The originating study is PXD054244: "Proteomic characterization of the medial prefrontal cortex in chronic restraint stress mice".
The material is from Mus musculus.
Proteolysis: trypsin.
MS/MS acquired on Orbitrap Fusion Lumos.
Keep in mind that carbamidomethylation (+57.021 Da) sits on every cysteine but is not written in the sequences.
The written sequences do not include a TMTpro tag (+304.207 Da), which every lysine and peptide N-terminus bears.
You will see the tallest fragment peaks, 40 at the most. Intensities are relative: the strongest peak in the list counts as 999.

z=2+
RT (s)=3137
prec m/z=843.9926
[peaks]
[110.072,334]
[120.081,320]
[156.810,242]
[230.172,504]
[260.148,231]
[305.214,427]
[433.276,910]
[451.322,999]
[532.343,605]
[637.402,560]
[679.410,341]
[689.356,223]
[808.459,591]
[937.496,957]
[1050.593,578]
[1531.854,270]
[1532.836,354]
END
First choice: QVFEELWK, 0.99
Modified residues: only the fixed ones
Precursor error: +4.1 ppm
Explained intensity: 74%
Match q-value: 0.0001
From protein: Glutamyl-tRNA(Gln) amidotransferase subunit B, mitochondrial (Gatb, Q99JT1)
Taxon: Mus musculus
Order not shown by the fragments: none
Interpreted peaks: 120.081: immonium F; 305.214: intact tag; 433.276: b1; 451.322: y1; 532.343: b2; 637.402: y2; 679.410: b3; 808.459: b4; 937.496: b5; 1050.593: b6